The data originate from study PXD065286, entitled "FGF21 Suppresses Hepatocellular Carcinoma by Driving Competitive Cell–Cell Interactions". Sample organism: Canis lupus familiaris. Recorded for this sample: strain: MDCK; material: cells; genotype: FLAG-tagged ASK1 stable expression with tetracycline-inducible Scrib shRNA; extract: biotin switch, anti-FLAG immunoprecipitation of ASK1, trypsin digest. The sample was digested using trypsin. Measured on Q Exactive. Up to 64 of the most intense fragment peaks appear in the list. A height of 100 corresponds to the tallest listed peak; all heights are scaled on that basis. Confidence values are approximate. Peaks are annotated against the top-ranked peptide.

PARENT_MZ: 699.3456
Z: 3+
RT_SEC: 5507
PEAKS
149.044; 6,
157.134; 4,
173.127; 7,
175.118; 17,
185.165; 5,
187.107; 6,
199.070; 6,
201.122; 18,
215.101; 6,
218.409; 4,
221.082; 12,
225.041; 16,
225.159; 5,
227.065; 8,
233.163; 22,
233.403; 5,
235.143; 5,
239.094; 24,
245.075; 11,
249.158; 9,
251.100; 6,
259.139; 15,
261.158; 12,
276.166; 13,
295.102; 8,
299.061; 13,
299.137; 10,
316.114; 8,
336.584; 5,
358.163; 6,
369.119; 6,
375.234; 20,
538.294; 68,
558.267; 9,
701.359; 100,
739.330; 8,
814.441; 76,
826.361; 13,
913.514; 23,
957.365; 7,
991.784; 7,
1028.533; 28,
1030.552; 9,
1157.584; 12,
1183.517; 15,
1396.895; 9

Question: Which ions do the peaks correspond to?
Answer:
701.359: y5
814.441: y6
538.294: y4
1028.533: y8
913.514: y7
233.163: a2
375.234: y3
201.122: int SL
175.118: y1
259.139: y2-NH3
1183.517: b10
826.361: b7
276.166: y2
261.158: b2
1157.584: y9
245.075: int ED
558.267: b5-H2O
227.065: int ED-H2O
739.330: b6
316.114: int AED
173.127: int SL-CO
187.107: int DV-CO
215.101: int DV
251.100: int YS

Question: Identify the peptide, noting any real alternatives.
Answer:
#1 FLAEDYSLEDVLYYVTR	confident, 99%

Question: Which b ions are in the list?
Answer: b2, b6, b7 and b10.